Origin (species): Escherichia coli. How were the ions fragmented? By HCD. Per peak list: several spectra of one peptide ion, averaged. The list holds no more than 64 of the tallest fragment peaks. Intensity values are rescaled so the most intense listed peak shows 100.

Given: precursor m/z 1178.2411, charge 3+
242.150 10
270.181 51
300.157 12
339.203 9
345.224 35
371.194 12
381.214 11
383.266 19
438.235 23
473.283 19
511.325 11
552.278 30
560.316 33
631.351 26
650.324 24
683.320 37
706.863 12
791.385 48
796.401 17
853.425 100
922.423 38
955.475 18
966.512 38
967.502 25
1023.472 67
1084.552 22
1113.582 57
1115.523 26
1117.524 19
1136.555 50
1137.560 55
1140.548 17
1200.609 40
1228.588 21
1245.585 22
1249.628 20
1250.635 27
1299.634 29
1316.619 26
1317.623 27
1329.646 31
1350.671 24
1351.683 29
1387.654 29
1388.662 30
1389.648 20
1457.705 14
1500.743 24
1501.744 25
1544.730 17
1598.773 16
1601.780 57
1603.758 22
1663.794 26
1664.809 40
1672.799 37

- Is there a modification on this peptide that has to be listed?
  Yes, it carries carbamidomethylation on C11.

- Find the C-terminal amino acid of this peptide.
  K (lysine).

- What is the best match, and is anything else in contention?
  GVIIQSGNDAC[Carbamidomethyl]IALADYVAGSQESFIGLMNGYAK (very strong, 99%)

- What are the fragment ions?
  - 242.150: IQ internal
- 270.181: b3
- 300.157: LAD internal
- 371.194: ALAD internal
- 381.214: y3
- 383.266: b4
- 438.235: y4
- 511.325: b5
- 552.278: y5
- 683.320: y6
- 796.401: y7
- 853.425: y8
- 955.475: b10
- 966.512: y9
- 967.502: y9 13C
- 1113.582: y10
- 1115.523: b11
- 1200.609: y11
- 1228.588: b12
- 1299.634: b13
- 1316.619: y25-NH3²⁺
- 1329.646: y12
- 1457.705: y13
- 1544.730: y14
- 1598.773: b16
- 1601.780: y15
- 1672.799: y16

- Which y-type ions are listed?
  y3, y4, y5, y6, y7, y8, y9, y10, y11, y12, y13, y14, y15 and y16.